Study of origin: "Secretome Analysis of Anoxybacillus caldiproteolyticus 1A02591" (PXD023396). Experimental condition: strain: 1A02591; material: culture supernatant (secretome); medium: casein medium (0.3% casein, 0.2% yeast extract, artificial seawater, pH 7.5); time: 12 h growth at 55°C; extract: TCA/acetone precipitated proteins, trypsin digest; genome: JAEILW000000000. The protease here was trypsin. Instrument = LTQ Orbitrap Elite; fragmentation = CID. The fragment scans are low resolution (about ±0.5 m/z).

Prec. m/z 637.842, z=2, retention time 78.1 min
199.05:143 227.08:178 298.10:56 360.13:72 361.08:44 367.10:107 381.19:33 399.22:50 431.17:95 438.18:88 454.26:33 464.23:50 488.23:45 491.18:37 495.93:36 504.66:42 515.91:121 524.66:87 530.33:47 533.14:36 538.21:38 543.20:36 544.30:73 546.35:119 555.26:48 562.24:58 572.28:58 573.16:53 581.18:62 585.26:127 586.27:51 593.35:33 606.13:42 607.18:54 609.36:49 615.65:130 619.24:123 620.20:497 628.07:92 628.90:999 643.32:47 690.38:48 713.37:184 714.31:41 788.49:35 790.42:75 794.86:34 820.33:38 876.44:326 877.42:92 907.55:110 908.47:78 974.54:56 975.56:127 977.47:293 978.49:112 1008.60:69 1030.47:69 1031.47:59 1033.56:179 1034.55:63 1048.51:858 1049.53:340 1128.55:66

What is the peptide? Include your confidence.
LLATYQFAGYK
Est. probability: 99%

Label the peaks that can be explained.
367.10 y3
438.18 y4
585.26 y5
713.37 y6
876.44 y7
977.47 y8
1048.51 y9
524.66 y9^2
227.08 b2
298.10 b3
399.22 b4
562.24 b5
690.38 b6
908.47 b8
1128.55 b10
1030.47 y9-18
515.91 y9-18^2
381.19 b4-18
544.30 b5-18
820.33 b7-17
199.05 a2
628.90 precursor-18^2
586.27 y5 13C
714.31 y6 13C
877.42 y7 13C
978.49 y8 13C
1049.53 y9 13C

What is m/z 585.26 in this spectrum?
That peak, m/z 585.26, is y5: the last 5 residues (FAGYK), charge 1+.

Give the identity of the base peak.
It is precursor-18^2 at m/z 628.90: the whole peptide after loss of water.